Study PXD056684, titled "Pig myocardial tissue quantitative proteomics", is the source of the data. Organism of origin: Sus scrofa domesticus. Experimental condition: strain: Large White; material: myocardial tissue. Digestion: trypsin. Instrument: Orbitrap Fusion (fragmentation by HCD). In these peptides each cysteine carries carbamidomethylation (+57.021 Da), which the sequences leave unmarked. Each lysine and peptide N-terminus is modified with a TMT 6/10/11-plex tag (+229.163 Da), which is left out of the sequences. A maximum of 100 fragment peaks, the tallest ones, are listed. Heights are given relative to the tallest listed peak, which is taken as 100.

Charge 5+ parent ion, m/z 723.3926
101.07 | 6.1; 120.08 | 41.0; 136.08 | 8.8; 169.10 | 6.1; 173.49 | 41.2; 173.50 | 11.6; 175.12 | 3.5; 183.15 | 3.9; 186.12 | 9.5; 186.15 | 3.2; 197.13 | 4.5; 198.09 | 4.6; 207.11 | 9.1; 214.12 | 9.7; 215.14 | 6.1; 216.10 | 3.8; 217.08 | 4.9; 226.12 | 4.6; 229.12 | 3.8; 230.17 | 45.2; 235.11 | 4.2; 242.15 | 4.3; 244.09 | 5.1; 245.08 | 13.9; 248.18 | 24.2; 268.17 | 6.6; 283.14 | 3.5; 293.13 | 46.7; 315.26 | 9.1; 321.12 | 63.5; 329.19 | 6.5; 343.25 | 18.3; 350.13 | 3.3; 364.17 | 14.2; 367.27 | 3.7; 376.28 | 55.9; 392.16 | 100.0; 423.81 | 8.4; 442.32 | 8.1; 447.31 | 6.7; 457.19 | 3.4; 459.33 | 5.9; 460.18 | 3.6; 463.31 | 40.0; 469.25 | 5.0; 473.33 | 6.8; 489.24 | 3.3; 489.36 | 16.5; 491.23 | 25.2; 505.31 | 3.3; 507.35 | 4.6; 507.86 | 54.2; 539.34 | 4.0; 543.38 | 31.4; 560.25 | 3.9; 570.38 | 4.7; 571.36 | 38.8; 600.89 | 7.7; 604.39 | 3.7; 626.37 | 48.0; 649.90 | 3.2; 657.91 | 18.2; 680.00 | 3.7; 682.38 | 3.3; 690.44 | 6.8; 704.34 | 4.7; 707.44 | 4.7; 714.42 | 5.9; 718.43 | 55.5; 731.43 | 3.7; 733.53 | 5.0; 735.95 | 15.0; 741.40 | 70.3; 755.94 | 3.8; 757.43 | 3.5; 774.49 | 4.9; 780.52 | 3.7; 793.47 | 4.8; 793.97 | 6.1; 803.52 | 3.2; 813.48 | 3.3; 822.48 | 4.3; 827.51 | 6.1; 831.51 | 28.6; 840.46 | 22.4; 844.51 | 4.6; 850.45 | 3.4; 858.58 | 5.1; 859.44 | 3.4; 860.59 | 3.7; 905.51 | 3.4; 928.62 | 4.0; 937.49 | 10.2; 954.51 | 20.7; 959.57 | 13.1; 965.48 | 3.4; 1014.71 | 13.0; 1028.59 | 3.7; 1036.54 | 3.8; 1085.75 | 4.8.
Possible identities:
- IVEFLQSFDEITAM(+15.99)TGDGVNDAPALKK (99%)
Chemical formula: C153[13C]12H265N34[15N]3O50S
Calculated mass: 3611.9365 Da
Share of listed intensity explained: 39%
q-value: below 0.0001
Residues the ladder does not order: S7-G16
Matched peaks:
ion	m/z
y1	376.28
y2	733.53
y2++	367.27
y3++	423.81
y4++	459.33
y5	1014.71
y5++	507.86
y6	1085.75
y6++	543.38
y7++	600.89
y8++	657.91
y9++	707.44
y10++	735.95
y11++	793.47
b1	343.25
b2	442.32
b3	571.36
b4	718.43
b5	831.51
b6	959.57
b7-H2O	1028.59
a1	315.26
a4	690.44
a5	803.52
internal-SFD	350.13
imm(Q)	101.07
imm(F)	120.08
intact tag	230.17
y11++ iso1	793.97